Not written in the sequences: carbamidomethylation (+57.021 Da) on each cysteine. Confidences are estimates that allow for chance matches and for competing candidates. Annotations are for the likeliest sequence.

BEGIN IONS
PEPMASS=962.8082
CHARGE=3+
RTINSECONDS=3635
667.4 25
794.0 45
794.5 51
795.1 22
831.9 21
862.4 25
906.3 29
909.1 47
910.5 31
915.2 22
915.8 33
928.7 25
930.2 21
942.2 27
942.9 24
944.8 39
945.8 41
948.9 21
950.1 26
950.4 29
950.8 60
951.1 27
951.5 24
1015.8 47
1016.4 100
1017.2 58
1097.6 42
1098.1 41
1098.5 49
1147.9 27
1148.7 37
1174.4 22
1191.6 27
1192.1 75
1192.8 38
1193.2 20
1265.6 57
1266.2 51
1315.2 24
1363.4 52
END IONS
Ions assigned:
667.4,y11^2+
794.0,y14^2+
862.4,y7-18
915.2,y16^2+
942.2,b8
1016.4,y18^2+
1097.6,y19^2+
1147.9,y20^2+
1191.6,y21^2+
1265.6,y22^2+
Interpretation: EQVFSTYSDNQPGVLIQVYEGERAR via the M+1 peak, probability 40%; or EQVFSTYSDNQ[Deamidated]PGVLIQVYEGERAR, probability 20%; or EQVFSTYSDN[Deamidated]QPGVLIQVYEGERAR, probability 20%; or EQVFSTYSDNQPGVLIQ[Deamidated]VYEGERAR, probability 5%

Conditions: This one is from Arabidopsis thaliana. The proteins had been digested by trypsin. MS instrument: Orbitrap Fusion | fragmentation: CID. Fragment tolerance: 0.5 m/z.